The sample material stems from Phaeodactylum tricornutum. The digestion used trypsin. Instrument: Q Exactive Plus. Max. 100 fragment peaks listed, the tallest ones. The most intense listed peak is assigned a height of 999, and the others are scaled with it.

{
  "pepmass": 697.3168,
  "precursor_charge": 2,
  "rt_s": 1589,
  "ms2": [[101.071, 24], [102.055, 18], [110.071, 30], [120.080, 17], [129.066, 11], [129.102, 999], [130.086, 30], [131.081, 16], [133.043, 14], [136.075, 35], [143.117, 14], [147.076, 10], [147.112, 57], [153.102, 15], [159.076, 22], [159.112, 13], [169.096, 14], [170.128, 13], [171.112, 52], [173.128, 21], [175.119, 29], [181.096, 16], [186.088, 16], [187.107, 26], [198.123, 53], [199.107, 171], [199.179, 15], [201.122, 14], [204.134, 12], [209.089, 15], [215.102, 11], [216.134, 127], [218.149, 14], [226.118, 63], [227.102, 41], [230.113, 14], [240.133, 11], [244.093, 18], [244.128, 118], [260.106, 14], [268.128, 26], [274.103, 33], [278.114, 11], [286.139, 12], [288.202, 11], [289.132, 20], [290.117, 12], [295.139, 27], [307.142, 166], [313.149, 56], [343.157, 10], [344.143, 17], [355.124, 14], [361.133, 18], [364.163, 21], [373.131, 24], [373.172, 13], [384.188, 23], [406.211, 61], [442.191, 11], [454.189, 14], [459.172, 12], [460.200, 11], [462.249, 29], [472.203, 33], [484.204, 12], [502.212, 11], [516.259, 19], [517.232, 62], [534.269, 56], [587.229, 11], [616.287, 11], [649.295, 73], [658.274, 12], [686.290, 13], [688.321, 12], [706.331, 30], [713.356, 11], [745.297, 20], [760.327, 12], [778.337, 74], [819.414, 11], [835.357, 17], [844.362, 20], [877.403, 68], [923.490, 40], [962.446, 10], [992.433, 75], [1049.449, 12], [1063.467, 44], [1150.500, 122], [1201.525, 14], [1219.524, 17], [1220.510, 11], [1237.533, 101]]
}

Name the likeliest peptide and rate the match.
[+57.0215]-VSSADVEDQVC[+57.0215]K - 85%; alternatively other - 15%

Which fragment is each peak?
101.071 = Q immonium, 102.055 = E immonium, 129.102 = a1, 130.086 = y1-NH3, 131.081 = internal SA-CO, 133.043 = C(cam) immonium, 147.112 = y1, 159.076 = internal SA, 187.107 = internal DV-CO, 215.102 = internal DV, 216.134 = a2, 226.118 = b2-H2O, 244.093 = internal DQ, 244.128 = b2, 260.106 = internal VC[+57.0215], 274.103 = internal SAD, 286.139 = internal ADV, 289.132 = y2-H2O, 290.117 = y2-NH3, 307.142 = y2, 313.149 = b3-H2O, 344.143 = internal DVE, 355.124 = internal EDQ-H2O, 361.133 = internal SSAD, 373.131 = internal EDQ, 373.172 = internal SADV, 384.188 = b4-H2O, 406.211 = y3, 459.172 = internal DVED, 472.203 = internal VEDQ, 516.259 = y4-H2O, 534.269 = y4, 616.287 = b6, 649.295 = y5, 760.327 = y6-H2O, 778.337 = y6, 877.403 = y7, 992.433 = y8, 1063.467 = y9, 1150.500 = y10, 1219.524 = y11-H2O, 1220.510 = y11-NH3, 1237.533 = y11

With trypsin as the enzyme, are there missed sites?
None present.

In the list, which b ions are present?
b2 and b6.

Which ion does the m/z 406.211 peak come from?
The ion observed at m/z 406.211 is y3. It represents the last 3 residues (VCK), charge 1+.

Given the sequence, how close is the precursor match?
Against the calculated m/z of 697.3168, the error is 0.0 ppm.